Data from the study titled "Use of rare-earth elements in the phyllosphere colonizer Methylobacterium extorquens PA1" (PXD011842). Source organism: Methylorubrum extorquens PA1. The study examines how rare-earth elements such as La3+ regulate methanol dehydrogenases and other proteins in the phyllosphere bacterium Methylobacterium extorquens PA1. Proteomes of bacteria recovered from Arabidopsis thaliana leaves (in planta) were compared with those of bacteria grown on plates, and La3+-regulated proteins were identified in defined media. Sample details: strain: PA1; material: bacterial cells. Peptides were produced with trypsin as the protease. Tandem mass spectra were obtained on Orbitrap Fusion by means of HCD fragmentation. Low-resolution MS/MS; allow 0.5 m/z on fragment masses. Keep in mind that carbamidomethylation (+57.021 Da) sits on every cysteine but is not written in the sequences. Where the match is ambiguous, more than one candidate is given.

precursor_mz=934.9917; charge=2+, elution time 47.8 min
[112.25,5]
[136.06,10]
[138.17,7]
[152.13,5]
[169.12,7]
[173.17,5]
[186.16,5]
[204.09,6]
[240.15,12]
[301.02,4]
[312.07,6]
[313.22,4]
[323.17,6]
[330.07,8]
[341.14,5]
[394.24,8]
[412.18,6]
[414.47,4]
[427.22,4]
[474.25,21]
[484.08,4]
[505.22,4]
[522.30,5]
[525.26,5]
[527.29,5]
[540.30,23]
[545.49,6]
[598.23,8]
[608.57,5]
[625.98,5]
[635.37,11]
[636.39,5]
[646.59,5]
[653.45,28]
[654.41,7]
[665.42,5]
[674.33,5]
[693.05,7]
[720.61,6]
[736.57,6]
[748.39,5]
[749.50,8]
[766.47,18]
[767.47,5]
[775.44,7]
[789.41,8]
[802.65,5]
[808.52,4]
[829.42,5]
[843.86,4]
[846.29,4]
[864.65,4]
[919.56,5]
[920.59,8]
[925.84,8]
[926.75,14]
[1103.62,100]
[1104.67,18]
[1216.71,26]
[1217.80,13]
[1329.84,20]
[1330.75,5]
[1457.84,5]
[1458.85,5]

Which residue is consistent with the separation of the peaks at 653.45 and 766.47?
The residue mass of leucine or isoleucine (L/I) is 113.08, which matches the gap of 113.02.

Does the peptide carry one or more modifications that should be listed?
Nope.

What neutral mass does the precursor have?
Result 1867.969 Da; calc: (m/z − 1.00728) × 2.

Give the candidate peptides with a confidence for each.
#1 PAATAQILPSSSEAAPTTR, almost certain, 99%

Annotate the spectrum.
y11+ at 1103.62; b7+ at 653.45; y12+ at 1216.71; b6+ at 540.30; y4+ at 474.25; y13+ at 1329.84; b8+ at 766.47; y11+ isotope at 1104.67; y12+ isotope at 1217.80; b3+ at 240.15; b7-H2O+ at 635.37; b5-H2O+ at 394.24; b8-NH3+ at 749.50; b2+ at 169.12; b7+ isotope at 654.41; b4-H2O+ at 323.17; b5+ at 412.18; b6-H2O+ at 522.30; y14+ at 1457.84; b4+ at 341.14; y14+ isotope at 1458.85; b8-H2O+ at 748.39; b8+ isotope at 767.47; y13+ isotope at 1330.75; y5-H2O+ at 527.29; b2-NH3+ at 152.13; y9+ at 919.56; y13++ at 665.42

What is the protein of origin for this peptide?
Putative transcriptional regulator, TetR family (Modular protein) (TK0001_4486, A0A2N9AUY7), residues 2 to 20 (other genes whose proteins hold it: 2).

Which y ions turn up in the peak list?
y4, y9, y11, y12, y13 and y14.

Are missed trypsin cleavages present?
None present.

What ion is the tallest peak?
You are looking at y11+ at m/z 1103.62, which corresponds to the last 11 residues (PSSSEAAPTTR), charge 1+.